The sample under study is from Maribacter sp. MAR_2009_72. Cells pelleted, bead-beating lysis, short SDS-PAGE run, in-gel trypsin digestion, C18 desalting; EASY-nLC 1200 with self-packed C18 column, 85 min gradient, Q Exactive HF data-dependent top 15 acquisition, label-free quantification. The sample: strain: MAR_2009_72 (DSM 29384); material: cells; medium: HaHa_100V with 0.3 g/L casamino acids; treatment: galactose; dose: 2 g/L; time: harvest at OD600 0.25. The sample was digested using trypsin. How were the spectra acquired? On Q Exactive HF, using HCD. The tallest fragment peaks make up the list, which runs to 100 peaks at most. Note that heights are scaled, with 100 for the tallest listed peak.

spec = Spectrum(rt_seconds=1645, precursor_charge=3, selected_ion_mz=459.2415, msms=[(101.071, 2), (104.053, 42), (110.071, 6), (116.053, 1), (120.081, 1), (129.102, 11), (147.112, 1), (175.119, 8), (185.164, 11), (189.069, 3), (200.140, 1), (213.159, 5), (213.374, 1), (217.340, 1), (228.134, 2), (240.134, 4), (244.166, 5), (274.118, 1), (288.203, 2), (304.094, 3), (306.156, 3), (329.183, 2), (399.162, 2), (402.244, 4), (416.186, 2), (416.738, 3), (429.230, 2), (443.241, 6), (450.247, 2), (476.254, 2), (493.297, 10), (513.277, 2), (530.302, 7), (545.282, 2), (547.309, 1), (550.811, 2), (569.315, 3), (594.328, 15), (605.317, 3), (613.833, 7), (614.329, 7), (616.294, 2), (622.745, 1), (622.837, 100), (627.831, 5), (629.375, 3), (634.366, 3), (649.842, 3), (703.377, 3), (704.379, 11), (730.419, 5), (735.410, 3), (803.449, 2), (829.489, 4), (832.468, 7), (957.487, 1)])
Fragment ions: y1 +R (175.119), y2 +L (288.203), y3 +N (402.244), y4 +Q (530.302), y5 +V (629.375), y6 +T (730.419), y7 +V (829.489), y8^2 +R (493.297), y9^2 +D (550.811), y10^2 +S (594.328), y11^2 +G (622.837), b2 +MG (189.069), b5^2 +SDR (274.118), y4-NH3 (513.277), y11-H2O^2 (613.833), y11-NH3^2 (614.329), int VQ-CO (200.140), int VQ (228.134), int TVQ (329.183), int GSDR (416.186), Q immonium (101.071), M immonium (104.053)
Candidates, best first:
* MGSDRVTVQNLR (confidence 0.99)
Modified residues: none | Formula: C55H98N20O19S | Monoisotopic mass: 1374.7038 Da | Share of listed intensity explained: 66% | Cleavages seen: 11 of 11 | From protein: Large ribosomal subunit protein uL3 (rplC, A0ABU7INT0) | Position in protein: 165-176 | Residues the ladder does not order: none